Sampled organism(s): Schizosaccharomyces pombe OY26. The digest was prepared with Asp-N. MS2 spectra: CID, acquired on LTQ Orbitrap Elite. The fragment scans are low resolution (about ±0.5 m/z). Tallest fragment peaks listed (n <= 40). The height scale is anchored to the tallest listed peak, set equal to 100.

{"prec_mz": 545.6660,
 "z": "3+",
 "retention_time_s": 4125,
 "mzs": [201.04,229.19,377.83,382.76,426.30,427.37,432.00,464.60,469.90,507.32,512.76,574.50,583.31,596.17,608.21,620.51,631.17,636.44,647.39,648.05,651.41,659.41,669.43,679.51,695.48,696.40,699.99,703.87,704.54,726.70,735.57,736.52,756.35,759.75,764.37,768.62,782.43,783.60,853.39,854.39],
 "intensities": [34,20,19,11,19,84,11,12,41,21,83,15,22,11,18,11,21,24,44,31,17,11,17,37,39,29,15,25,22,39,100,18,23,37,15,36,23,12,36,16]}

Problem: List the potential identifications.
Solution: DIIKAKLPPNVAEKV (99%)

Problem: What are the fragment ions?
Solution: a2 201.04; b7-18^2+ 382.76; y8^2+ 427.37; y13^3+ 469.90; y11^2+ 583.31; b12^2+ 631.17; y12^2+ 647.39; b6-18 651.41; y6 659.41; b6 669.43; b13^2+ 695.48; y13^2+ 703.87; y7 756.35; b7 782.43; b7 isotope 783.60; y8 853.39; y8 isotope 854.39

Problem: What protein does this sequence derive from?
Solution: Calnexin homolog (cal1, P36581), residues 461 to 475.

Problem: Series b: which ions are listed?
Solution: b6, b7, b12 and b13.

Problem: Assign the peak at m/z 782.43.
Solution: m/z 782.43 = b7; the first 7 residues (DIIKAKL), charge 1+.